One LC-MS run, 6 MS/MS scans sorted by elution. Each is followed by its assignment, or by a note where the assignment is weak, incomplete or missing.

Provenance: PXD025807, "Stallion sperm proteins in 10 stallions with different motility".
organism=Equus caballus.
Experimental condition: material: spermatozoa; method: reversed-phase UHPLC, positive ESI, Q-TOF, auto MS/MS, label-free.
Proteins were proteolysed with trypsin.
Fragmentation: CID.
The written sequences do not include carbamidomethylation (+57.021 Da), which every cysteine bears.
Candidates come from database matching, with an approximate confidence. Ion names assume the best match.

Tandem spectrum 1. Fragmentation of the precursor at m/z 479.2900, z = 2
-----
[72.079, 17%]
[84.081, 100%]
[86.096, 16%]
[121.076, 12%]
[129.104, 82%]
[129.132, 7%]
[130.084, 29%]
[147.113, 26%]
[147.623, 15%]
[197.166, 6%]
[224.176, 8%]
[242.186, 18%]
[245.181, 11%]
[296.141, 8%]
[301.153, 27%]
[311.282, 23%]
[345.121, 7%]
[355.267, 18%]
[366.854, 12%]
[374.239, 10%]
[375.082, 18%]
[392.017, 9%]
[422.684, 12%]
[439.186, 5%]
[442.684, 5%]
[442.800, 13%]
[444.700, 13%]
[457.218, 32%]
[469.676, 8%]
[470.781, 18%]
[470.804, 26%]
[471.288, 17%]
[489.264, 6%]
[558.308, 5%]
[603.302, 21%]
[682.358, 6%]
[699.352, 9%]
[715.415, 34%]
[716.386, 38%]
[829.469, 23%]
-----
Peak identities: 84.081 [immonium K-NH3], 716.386 [y(6)], 130.084 [y(1)-NH3], 147.113 [y(1)], 829.469 [y(7)], 603.302 [y(5)], 470.781 [prec-NH3²⁺], 242.186 [b(2)], 355.267 [b(3)], 86.096 [immonium L/I], 374.239 [y(3)], 699.352 [y(6)-NH3], 224.176 [b(2)-H2O], 489.264 [y(4)]
Shortlist:
  KLLNN(deam)NIK (prob. 95%)
Molecular formula: C42H76N12O13 | Monoisotopic mass: 956.5655 Da | Backbone bonds with an ion: 6 of 7 | Source protein: Sperm equatorial segment protein 1 (SPESP1, A0A3Q2HFA8)

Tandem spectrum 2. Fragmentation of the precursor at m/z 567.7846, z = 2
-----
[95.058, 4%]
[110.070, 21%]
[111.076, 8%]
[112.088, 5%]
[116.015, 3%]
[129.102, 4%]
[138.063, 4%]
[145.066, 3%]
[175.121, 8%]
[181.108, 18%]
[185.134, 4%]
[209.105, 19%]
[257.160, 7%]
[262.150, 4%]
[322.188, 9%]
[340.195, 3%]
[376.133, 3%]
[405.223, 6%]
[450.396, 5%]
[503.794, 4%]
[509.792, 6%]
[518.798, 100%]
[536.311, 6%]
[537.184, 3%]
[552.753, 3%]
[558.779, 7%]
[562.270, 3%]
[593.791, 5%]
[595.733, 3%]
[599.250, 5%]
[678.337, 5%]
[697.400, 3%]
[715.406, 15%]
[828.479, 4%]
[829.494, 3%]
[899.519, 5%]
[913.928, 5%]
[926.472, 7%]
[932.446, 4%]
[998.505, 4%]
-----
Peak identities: 518.798 [prec-H3PO4²⁺], 110.070 [immonium H], 209.105 [b(2)], 181.108 [a(2)], 715.406 [y(7)-H3PO4], 322.188 [b(3)], 175.121 [y(1)], 926.472 [y(8)], 558.779 [prec-H2O²⁺], 536.311 [b(5)], 405.223 [b(4)-H2O], 899.519 [y(9)-H3PO4], 599.250 [y(5)], 112.088 [immonium R-NH3], 828.479 [y(8)-H3PO4], 262.150 [y(2)]
Shortlist:
  HAITIAVS(ph)SR (prob. 80%)
  HAITIAVSS(ph)R (prob. 10%)
The doubt is over which residue is modified.
Source protein: 5'-nucleotidase, cytosolic IB (NT5C1B, F7AJ59)

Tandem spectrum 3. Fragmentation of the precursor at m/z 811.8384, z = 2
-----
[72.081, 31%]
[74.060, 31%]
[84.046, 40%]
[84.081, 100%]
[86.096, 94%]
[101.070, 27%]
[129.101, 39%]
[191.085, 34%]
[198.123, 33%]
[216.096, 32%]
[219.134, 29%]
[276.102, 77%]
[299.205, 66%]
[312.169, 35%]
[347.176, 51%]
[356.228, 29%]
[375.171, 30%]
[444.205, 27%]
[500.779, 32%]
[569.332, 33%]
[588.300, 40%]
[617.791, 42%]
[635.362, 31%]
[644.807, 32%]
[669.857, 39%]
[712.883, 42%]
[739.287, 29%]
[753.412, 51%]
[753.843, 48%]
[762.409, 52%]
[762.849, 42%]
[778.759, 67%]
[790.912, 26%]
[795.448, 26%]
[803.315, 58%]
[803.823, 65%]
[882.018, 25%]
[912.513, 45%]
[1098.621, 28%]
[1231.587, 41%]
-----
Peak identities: 86.096 [immonium L/I], 276.102 [b(3)], 803.823 [prec-NH3²⁺ iso1], 803.315 [prec-NH3²⁺], 347.176 [a(4)], 762.849 [prec-H3PO4²⁺], 588.300 [y(5)], 191.085 [a(2)], 72.081 [immonium V], 74.060 [immonium T], 375.171 [b(4)], 101.070 [immonium Q]
Shortlist:
  SMGVFNTS(ph)MGDLQR (prob. 25%)
  SMGVFNT(ph)SMGDLQR (prob. 10%)
The doubt is over which residue is modified.

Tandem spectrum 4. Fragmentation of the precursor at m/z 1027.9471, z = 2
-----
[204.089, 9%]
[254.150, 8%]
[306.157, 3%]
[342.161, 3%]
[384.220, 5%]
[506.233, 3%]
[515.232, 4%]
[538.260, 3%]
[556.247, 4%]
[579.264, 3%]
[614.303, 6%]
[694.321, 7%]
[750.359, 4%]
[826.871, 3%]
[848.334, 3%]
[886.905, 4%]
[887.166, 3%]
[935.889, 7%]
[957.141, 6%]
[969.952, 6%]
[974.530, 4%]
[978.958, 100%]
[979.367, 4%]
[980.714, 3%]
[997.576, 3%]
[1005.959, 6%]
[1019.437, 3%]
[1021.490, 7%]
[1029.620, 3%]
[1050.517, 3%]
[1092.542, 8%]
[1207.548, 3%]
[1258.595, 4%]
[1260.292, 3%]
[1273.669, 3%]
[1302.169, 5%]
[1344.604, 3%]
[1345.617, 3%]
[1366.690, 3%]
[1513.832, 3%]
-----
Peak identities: 978.958 [prec-H3PO4²⁺], 254.150 [b(3)-H3PO4], 1092.542 [y(10)], 935.889 [y(16)²⁺], 694.321 [y(6)], 1021.490 [y(9)], 750.359 [b(7)-H3PO4], 886.905 [y(16)-H3PO4²⁺], 848.334 [b(7)], 1207.548 [y(11)], 1345.617 [y(12) iso1], 506.233 [y(4)], 306.157 [y(2)], 1344.604 [y(12)], 538.260 [y(10)-NH3²⁺], 1019.437 [prec-NH3²⁺]
Shortlist:
  IAS(ph)EMVHDAVEVTSAEMR (prob. 95%)
Molecular formula: C81H136N23O33PS2 | Monoisotopic mass: 2053.8850 Da | Backbone bonds with an ion: 8 of 17 | Source protein: A-kinase anchoring protein 4 (AKAP4, F6Y5Z4)

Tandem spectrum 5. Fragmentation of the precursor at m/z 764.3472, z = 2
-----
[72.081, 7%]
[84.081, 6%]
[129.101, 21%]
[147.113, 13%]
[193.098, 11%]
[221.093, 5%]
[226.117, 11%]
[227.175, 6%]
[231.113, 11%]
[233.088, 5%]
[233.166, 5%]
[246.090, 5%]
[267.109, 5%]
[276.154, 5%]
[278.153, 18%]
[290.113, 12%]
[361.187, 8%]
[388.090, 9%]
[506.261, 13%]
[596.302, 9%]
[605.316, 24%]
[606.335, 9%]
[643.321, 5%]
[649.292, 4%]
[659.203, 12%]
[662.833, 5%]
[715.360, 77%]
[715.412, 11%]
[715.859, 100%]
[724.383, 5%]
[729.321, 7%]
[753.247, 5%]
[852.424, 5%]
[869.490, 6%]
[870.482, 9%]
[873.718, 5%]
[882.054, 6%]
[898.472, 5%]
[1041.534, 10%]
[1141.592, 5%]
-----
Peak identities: 715.859 [prec-H3PO4²⁺ iso1], 715.360 [prec-H3PO4²⁺], 605.316 [y(11)-H3PO4²⁺], 129.101 [y(1)-H2O], 278.153 [y(2)], 506.261 [y(4)], 147.113 [y(1)], 659.203 [b(6)], 290.113 [b(3)-H3PO4], 193.098 [a(2)], 1041.534 [y(9)], 388.090 [b(3)], 72.081 [immonium V], 84.081 [immonium K-NH3], 227.175 [internal LL], 869.490 [y(7)], 643.321 [y(5)], 221.093 [b(2)], 267.109 [internal HE]
Shortlist:
  GYS(ph)VGDLLHEVMK (prob. 99%)
Molecular formula: C64H103N16O23PS | Monoisotopic mass: 1526.6840 Da | Backbone bonds with an ion: 8 of 12 | Source protein: A-kinase anchoring protein 4 (AKAP4, F6Y5Z4)

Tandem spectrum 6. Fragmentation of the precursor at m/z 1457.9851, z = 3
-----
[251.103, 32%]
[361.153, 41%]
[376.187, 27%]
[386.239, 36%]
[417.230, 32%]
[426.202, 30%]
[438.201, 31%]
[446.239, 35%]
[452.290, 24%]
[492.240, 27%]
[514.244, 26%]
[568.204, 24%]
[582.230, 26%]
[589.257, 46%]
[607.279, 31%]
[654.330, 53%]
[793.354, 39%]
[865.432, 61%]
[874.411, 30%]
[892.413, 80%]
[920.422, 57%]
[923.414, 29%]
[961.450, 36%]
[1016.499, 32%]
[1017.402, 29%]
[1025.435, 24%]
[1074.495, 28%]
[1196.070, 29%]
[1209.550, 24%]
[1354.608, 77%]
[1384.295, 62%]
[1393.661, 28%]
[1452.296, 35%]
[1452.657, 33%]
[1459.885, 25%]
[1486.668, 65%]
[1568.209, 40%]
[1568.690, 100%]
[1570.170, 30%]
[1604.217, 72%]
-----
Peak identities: 1568.690 [y(29)²⁺], 892.413 [b(8)], 1604.217 [y(30)²⁺], 589.257 [b(6)-H2O], 793.354 [b(7)], 446.239 [internal GIFQ], 1452.296 [prec-NH3³⁺], 607.279 [b(6)], 874.411 [b(8)-H2O], 923.414 [y(17)²⁺], 1393.661 [y(13)], 492.240 [b(5)], 376.187 [y(3)], 1209.550 [y(23)²⁺]
Shortlist:
  GYSLADWVCLAYYTSGFN(deam)TAAVDHEADGSTNNGIFQVNSR (prob. 25%)
  GYSLADWVCLAYYTSGFNTAAVDHEADGSTNNGIFQVNSR isolated at M+1 (prob. 20%)
Deamidation and a 13C precursor both add about 1 Da.